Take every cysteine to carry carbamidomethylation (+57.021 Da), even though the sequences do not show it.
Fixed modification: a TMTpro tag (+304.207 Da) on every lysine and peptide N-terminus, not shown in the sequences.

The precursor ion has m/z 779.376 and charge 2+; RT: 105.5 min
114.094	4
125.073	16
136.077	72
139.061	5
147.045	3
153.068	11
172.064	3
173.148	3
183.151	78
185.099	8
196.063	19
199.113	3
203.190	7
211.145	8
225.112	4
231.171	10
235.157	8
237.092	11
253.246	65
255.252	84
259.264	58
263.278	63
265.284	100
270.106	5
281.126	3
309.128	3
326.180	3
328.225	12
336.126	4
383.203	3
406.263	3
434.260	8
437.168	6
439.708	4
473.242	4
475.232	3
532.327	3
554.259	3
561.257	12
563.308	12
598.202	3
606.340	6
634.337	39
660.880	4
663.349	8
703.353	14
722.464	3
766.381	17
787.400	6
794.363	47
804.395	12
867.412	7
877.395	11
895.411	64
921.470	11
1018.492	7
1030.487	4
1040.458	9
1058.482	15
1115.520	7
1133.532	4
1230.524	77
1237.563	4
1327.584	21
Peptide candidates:
  EEACTYGDPIV - very high
Modified residues: only the fixed ones; Formula: C61[13C]7H105N13[15N]2O24S; Calculated mass: 1556.7353 Da; Bonds covered: 9 of 10; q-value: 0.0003; Neutral mass: 1556.737 Da; Cleavage: one end was not made by the enzyme
Labelled peaks:
mz,ion
231.171,y2
328.225,y3
434.260,b1
563.308,b2
634.337,b3
794.363,b4
895.411,b5
1058.482,b6
1115.520,b7
1230.524,b8
1327.584,b9
877.395,b5-H2O
1040.458,b6-H2O
406.263,a1
606.340,a3
1030.487,a6
437.168,TYGD internal
136.077,imm Y

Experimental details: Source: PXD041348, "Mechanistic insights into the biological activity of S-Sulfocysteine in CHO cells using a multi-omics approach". Organism: Cricetulus griseus. Sample details: run type: fraction series; strain: CHO-K1 GS; material: cells; extract: tryptic peptides, high pH reversed-phase fraction; fraction: fraction 1. The protease used was trypsin. What were the spectra measured on? timsTOF Pro.